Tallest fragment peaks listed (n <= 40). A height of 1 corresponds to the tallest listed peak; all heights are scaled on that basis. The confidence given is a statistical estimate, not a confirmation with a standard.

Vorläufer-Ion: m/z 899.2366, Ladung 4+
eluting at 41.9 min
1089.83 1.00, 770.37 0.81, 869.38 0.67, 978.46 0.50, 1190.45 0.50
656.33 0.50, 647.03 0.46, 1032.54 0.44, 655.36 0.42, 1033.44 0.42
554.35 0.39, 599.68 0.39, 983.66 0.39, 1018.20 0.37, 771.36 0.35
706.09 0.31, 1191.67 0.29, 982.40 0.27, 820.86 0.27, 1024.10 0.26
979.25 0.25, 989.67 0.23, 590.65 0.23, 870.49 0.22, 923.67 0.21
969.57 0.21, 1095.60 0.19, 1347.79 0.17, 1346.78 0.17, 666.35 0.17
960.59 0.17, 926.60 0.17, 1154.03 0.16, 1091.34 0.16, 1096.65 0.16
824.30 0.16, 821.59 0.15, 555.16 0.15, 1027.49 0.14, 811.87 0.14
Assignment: VNKKEVVEAVTIVETPPMVIAGVTGYVDTPQGPR [0.90]
Mods: none; Mass error: -0.0 ppm; Bonds covered: 10 of 33; Source protein: Large ribosomal subunit protein uL3 (rpl-3, P50880); Position in protein: 67-100; Protein's organism: Caenorhabditis elegans; Precursor neutral mass: 3592.917 Da; Order not shown by the fragments: V1-E8, A9-T11, I12-T15, P16-A21, G22-V23, T24-G25, P30-R34
What each peak is: y7 (770.37), y8 (869.38), y19++ (978.46), y11 (1190.45), y9 (1032.54), y6 (655.36), y5 (554.35), b11++ (599.68), y7 13C (771.36), b15++ (820.86), y8 13C (870.49), y13 13C (1347.79), y13 (1346.78), b8 (926.60), y5 13C (555.16)

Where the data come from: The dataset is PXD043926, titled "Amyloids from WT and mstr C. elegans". The sample was prepared from Caenorhabditis elegans. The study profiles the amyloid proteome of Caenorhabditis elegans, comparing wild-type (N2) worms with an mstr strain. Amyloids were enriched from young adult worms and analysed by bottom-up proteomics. Young adult worms homogenized in NP-40 lysis buffer, Benzonase-treated; insoluble pellet washed, amyloids recovered in water washes and salted out with 200 mM NaCl; trypsin and chymotrypsin digestion; Orbitrap Fusion Lumos LC-MS/MS. Sample conditions: strain: N2; genotype: wild type; material: whole worms; time: young adult; extract: amyloid enrichment (water-recovered, NaCl-precipitated insoluble fraction). Proteolysis was carried out with trypsin. Instrument: Orbitrap Fusion Lumos (fragmentation by HCD). Fragment m/z values are accurate only to about 0.5.